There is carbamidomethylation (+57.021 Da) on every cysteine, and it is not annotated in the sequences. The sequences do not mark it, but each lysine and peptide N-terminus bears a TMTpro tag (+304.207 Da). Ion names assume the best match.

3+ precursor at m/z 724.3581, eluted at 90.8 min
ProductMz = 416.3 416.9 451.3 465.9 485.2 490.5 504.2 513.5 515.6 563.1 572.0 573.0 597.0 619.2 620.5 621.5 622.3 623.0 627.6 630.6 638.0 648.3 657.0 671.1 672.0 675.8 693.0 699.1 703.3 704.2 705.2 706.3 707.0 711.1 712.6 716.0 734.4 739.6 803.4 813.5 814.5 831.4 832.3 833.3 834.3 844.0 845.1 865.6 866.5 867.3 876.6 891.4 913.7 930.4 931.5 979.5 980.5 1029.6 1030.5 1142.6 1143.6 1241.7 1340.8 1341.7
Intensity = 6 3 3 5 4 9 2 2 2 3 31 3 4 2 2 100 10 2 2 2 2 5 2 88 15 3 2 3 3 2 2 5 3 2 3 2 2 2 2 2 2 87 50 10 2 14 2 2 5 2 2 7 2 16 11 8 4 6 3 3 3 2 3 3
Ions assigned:
416.3 → y7^2
465.9 → y8^2
490.5 → b6^2
504.2 → y4
572.0 → b7^2
597.0 → y10^2
621.5 → b8^2
671.1 → b9^2
831.4 → y7
832.3 → y7 13C
866.5 → b5
867.3 → b5 13C
930.4 → y8
931.5 → y8 13C
979.5 → b6
980.5 → b6 13C
1029.6 → y9
1030.5 → y9 13C
1142.6 → b7
1143.6 → b7 13C
1241.7 → b8
1340.8 → b9
1341.7 → b9 13C
First choice: GYPDEIYVVPDDSQNR (almost certain)
Calculated monoisotopic mass: 2170.0503 Da; Mass error: +1.0 ppm; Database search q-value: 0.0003; Taxon: Rattus norvegicus

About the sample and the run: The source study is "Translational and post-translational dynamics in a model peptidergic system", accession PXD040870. Sampled organism(s): Rattus norvegicus. The sample: strain: Sprague Dawley; material: supraoptic nucleus (neuronal cell bodies); group: treatments mixed within TMT plex: control and 48 h water deprivation; fraction: 12. Protein cleavage by trypsin. Note that the data were acquired on Orbitrap Fusion Lumos with CID fragmentation. Fragment tolerance: 0.5 m/z.